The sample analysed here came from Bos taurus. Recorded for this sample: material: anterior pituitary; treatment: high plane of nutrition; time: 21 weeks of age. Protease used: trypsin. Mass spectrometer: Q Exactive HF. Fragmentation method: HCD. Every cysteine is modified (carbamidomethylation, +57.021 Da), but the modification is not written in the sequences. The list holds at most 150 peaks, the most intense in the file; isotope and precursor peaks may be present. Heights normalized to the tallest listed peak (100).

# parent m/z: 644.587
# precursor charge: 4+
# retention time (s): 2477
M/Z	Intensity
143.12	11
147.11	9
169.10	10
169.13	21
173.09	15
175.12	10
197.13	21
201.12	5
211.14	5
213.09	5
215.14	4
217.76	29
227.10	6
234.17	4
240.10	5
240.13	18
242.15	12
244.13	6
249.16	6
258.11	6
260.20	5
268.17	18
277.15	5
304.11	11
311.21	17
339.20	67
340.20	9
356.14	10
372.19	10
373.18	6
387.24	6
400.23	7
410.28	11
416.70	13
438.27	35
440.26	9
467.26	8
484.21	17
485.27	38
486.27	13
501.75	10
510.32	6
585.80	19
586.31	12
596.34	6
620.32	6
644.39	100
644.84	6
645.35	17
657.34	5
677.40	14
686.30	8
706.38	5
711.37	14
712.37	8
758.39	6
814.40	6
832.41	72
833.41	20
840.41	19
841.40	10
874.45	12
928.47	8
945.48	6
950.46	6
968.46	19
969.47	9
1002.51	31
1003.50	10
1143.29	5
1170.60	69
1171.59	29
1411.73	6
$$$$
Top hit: AGDKIPEEQPVAAVPAAVPDEESKK, probability 90%
Molecular formula: C112H183N29O40 | Matched intensity: 62% | Bonds covered: 11 of 24 | Protein match: Thioredoxin-related transmembrane protein 2 (TMX2, Q2TBU2) | Residues whose order the peaks leave open: A1-K4, P6-E7, P10-V11, A12-V14, P15-A16, A17-V18, P19-D20, E21-K24
What each peak is: 147.11 (y1), 169.10 (internal PA), 169.13 (internal PV-CO), 197.13 (internal PV), 213.09 (internal PD), 227.10 (internal PE), 240.10 (internal EQ-H2O), 240.13 (internal PAA), 242.15 (internal VAA), 244.13 (internal DK), 258.11 (internal EQ), 268.17 (internal PVA), 339.20 (internal PVAA), 340.20 (internal PVAA isotope), 356.14 (internal PEE), 372.19 (b4), 416.70 (y7++), 438.27 (internal PVAAV), 467.26 (b5-H2O), 484.21 (internal PEEQ), 485.27 (b5), 501.75 (y9++), 585.80 (y11++), 620.32 (y5), 686.30 (internal PDEESK), 706.38 (y14++), 711.37 (b7), 712.37 (b7 isotope), 814.40 (y7-H2O), 832.41 (y7), 833.41 (y7 isotope), 840.41 (b8), 841.40 (b8 isotope), 950.46 (b9-H2O), 968.46 (b9), 969.47 (b9 isotope), 1002.51 (y9), 1170.60 (y11), 1411.73 (y14)